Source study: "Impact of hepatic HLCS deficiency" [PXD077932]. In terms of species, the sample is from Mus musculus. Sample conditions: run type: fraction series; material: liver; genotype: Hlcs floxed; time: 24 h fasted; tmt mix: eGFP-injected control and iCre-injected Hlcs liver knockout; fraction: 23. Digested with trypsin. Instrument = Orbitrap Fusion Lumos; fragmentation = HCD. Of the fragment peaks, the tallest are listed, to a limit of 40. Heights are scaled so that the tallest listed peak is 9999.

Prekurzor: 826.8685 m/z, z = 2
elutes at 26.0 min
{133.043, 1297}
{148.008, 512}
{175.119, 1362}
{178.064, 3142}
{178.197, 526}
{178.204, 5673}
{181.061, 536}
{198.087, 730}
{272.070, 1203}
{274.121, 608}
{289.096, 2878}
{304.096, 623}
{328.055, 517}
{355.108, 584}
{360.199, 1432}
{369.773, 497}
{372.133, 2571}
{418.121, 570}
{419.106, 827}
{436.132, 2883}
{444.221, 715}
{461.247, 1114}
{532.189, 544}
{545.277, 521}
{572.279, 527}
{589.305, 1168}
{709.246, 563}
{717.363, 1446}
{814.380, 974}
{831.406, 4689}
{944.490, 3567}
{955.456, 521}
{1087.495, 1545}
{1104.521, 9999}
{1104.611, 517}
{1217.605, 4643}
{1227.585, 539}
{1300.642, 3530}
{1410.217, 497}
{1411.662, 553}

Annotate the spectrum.
y1 = 175.119; y3 = 360.199; y4 = 461.247; y5 = 589.305; y6 = 717.363; y7 = 831.406; y8 = 944.490; y9 = 1104.521; y10 = 1217.605; b2 = 289.096; b3 = 436.132; b5 = 709.246; y4-17 = 444.221; y5-17 = 572.279; y7-17 = 814.380; y9-17 = 1087.495; y11-64 = 1300.642; b2-17 = 272.070; b3-64 = 372.133; b3-18 = 418.121; b3-17 = 419.106; b4-17 = 532.189; a1 = 133.043; IC(+57.02) internal = 274.121

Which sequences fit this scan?
1. C(+57.02)QM(+15.99)IC(+57.02)INQQTGQR (0.99)

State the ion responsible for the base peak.
The peak at m/z 1104.521 is assigned to y9, which represents the last 9 residues (CINQQTGQR), charge 1+.

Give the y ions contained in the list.
y1, y3, y4, y5, y6, y7, y8, y9 and y10.